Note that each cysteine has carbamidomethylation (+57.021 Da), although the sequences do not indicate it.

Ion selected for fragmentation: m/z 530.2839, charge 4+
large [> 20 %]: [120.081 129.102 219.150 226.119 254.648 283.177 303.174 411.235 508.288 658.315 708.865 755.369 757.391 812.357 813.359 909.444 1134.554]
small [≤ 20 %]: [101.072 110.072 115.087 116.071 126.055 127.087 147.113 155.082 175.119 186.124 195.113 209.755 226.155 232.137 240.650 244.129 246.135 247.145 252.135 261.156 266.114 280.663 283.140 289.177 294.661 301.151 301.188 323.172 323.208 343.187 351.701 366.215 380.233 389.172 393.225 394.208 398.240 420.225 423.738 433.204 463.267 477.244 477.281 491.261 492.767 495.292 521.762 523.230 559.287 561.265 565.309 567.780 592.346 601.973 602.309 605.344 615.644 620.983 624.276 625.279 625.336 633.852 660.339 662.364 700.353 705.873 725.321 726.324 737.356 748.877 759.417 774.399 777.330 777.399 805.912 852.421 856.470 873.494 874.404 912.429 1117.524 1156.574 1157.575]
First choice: KPQGPPPPGKPQGPPPQGDNK - almost certain
Monoisotopic mass: 2117.1018 Da
Precursor mass error: +2.2 ppm
Explained intensity: 59%
Cleavages seen: 16 of 20
Source protein: Basic salivary proline-rich protein 2 (PRB2, P02812)
Taxon: Homo sapiens
Neutral mass: 2117.106 Da
Marked peaks: b4 at 411.235, y14(2+) at 708.865, b5 at 508.288, y1-18 at 129.102, b6(2+) at 303.174, y15(2+) at 757.391, y11 at 1134.554, internal PGK at 283.177, b5(2+) at 254.648, y6 at 658.315, internal PQ at 226.119, y7 at 755.369, y9 at 909.444, b13(2+) at 633.852, y2 at 261.156, internal GP at 155.082, y2-17 at 244.129, internal GK at 186.124, b6-17(2+) at 294.661, internal GP-28 at 127.087, y8 at 852.421, y11(2+) at 567.780, y4 at 433.204, internal PGKPQG at 565.309, b6 at 605.344, b2 at 226.155, internal PQG at 283.140, y14-17(2+) at 700.353, y13(2+) at 660.339, b5-17 at 491.261, b4-17 at 394.208, b5-17(2+) at 246.135, immonium Q at 101.072, y15-17(2+) at 748.877, y1 at 147.113, b9 at 856.470, internal PQGPP at 477.244, b7(2+) at 351.701, b4-18 at 393.225, b7-17(2+) at 343.187, y11-17 at 1117.524, y5 at 561.265, b9-17(2+) at 420.225, internal GPP at 252.135, internal PP at 195.113, b13-17(2+) at 625.336, internal PPPGK at 477.281, y7-18 at 737.356, internal PPQ at 323.172, y16(2+) at 805.912

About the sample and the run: Sample organism: Homo sapiens. The sample: material: stimulated saliva; extract: LysC and trypsin digest; method: nano-LC C18 reversed phase, Q Exactive HF, top12 DDA HCD. The fragmentation method was HCD.